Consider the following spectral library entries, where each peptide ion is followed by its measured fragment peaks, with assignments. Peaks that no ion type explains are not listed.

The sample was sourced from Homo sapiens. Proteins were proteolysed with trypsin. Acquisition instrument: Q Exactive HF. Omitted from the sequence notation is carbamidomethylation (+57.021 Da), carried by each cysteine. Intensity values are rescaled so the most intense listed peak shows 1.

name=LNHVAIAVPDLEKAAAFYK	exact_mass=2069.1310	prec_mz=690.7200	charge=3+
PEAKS
(110.071 0.528)[immonium H]  (120.081 1.000)[immonium F]  (129.102 0.631)[y1-18]  (130.086 0.226)[y1-17]  (136.076 0.460)[immonium Y]  (147.112 0.392)[y1]
(256.166 0.345)[internal-AIA]  (284.198 0.061)[internal-VAI]  (310.175 0.074)[y2]  (347.180 0.080)[b3-18]  (348.167 0.058)[b3-17]  (355.233 0.200)[internal-VAIA]
(365.192 0.405)[b3]  (464.257 0.120)[b4]  (520.791 0.116)[y9^2+]  (528.282 0.057)[y4]  (535.296 0.246)[b5]  (599.314 0.063)[y5]
(626.834 0.650)[y11^2+]  (648.380 0.214)[b6]  (670.354 0.225)[y6]  (676.371 0.078)[y12^2+]  (719.417 0.294)[b7]  (798.447 0.212)[y7]
(1155.615 0.071)[y10]  (1252.659 0.659)[y11]
Certainty: 0.99

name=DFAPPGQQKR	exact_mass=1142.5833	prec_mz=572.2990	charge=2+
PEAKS
(120.081 0.062)[immonium F]  (141.102 0.077)[internal-AP-28]  (169.097 0.025)[internal-AP]  (175.119 0.143)[y1]  (235.108 0.709)[a2]  (252.133 0.012)[internal-PPG]
(263.103 0.415)[b2]  (303.214 0.012)[y2]  (308.679 0.024)[y5^2+]  (316.129 0.023)[b3-18]  (334.138 0.067)[b3]  (357.206 0.442)[y6^2+]
(397.217 0.046)[y7-17^2+]  (405.732 1.000)[y7^2+]  (441.250 0.042)[y8^2+]  (539.297 0.020)[internal-PGQQK]  (616.351 0.087)[y5]  (636.348 0.082)[internal-PPGQQK]
(713.405 0.598)[y6]  (793.428 0.043)[y7-17]  (810.457 0.583)[y7]  (881.502 0.108)[y8]
Certainty: 0.99